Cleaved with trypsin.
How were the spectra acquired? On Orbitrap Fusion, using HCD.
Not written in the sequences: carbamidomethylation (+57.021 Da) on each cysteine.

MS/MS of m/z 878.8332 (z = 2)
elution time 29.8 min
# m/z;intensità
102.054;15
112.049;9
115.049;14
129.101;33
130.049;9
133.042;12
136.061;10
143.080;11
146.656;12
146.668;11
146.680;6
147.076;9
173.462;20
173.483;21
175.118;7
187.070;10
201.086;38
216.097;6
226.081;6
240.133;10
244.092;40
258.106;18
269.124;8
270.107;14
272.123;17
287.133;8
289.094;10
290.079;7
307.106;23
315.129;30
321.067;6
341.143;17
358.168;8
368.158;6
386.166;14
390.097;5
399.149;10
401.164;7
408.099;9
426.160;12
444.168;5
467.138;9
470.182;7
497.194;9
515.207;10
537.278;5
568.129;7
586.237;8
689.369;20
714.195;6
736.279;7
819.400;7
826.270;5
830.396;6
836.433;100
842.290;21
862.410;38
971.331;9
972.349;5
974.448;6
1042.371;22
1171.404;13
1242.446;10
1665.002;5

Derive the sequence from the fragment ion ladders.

The precursor ion at m/z 878.8332 carries charge 2+, so its neutral mass is 1755.652 Da.

y ions read from the C-terminal end; the starting point is water plus a proton (19.018):
y1 147.076: +128.058 = Q
y2 307.106: +160.030 = C(+57.02)
y3 467.138: +160.032 = C(+57.02)
y5 714.195: +247.057 = a gap that may be C(+57.02) + S (this step gives no order)
y6 842.290: +128.095 = K
y7 971.331: +129.041 = E
y8 1042.371: +71.040 = A
y9 1171.404: +129.033 = E
y10 1242.446: +71.042 = A
MH+ exceeds the last y ion by 514.21, corresponding to a gap, not read here

b series read N-terminus first; origin at a proton (1.007):
b ion 115.049: +114.042 = possibly N, or G + G
b ion 244.092: +129.043 = E
b ion 315.129: +71.037 = A
b ion 386.166: +71.037 = A
b ion 515.207: +129.041 = E
b ion 586.237: +71.030 = A

Result: <gap 114.042>EAAEAEAEK<gap 247.057>CCQ, incomplete where a mass is shown.

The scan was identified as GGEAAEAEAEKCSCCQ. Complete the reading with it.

114.042 = GG (calculated 114.043)
247.057 = C(cam)S (calculated 247.063)
The whole peptide comes to 1755.650 Da, against 1755.652 measured.

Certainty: 0.99
Matched peaks:
  147.076 y1
  307.106 y2
  467.138 y3
  714.195 y5
  842.290 y6
  971.331 y7
  1042.371 y8
  1171.404 y9
  1242.446 y10
  115.049 b2
  244.092 b3
  315.129 b4
  386.166 b5
  515.207 b6
  586.237 b7
  130.049 y1-NH3
  289.094 y2-H2O
  290.079 y2-NH3
  226.081 b3-H2O
  368.158 b5-H2O
  497.194 b6-H2O
  216.097 a3
  287.133 a4
  358.168 a5
  258.106 int GEA
  272.123 int EAA
  401.164 int EAAE
  408.099 int CSC
  568.129 int CSCC
  102.054 Imm-E
  133.042 Imm-C(cam)